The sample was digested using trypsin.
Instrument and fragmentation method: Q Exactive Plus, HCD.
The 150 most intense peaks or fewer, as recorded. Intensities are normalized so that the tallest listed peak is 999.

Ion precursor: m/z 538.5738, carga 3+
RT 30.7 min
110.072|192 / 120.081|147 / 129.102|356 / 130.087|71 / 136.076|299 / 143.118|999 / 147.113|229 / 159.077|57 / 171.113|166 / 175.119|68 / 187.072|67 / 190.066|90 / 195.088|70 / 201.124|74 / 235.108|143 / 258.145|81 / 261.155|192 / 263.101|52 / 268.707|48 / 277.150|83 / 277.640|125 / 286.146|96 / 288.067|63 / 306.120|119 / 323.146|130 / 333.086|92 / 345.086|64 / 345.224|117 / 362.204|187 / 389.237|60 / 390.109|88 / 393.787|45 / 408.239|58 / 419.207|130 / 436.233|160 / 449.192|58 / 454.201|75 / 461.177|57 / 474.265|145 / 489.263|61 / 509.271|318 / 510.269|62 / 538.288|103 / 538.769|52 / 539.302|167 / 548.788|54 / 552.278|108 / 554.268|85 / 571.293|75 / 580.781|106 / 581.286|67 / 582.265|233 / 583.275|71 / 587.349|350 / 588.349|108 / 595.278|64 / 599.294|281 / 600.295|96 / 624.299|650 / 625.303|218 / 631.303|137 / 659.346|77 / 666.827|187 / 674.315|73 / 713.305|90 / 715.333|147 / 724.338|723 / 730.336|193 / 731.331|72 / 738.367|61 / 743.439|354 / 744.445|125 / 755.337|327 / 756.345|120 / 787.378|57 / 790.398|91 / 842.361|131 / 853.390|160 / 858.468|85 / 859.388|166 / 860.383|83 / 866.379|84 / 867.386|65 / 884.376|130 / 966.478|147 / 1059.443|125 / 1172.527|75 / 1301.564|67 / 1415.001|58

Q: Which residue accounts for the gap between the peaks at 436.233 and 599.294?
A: Observed 163.061, residue mass 163.063, matched to tyrosine (Y).

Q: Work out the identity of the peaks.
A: y5 624.299, y1-H2O 129.102, y6 755.337, y4 509.271, imm Y 136.076, b5 599.294, b5-NH3 582.265, y1 147.113, y5 M+1 625.303, b6 730.336, imm H 110.072, y2 261.155, y3 362.204, b7 859.388, b4 436.233, imm F 120.081, b7-NH3 842.361, b3 323.146, y7 884.376, b4-NH3 419.207, y6 M+1 756.345, b3-NH3 306.120, b5 M+1 600.295, b6-NH3 713.305, y7-H2O 866.379, b7 M+1 860.383, y1-NH3 130.087, y7-H2O M+1 867.386

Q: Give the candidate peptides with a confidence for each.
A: QGHIYMEMN(+0.98)FTNK (0.99)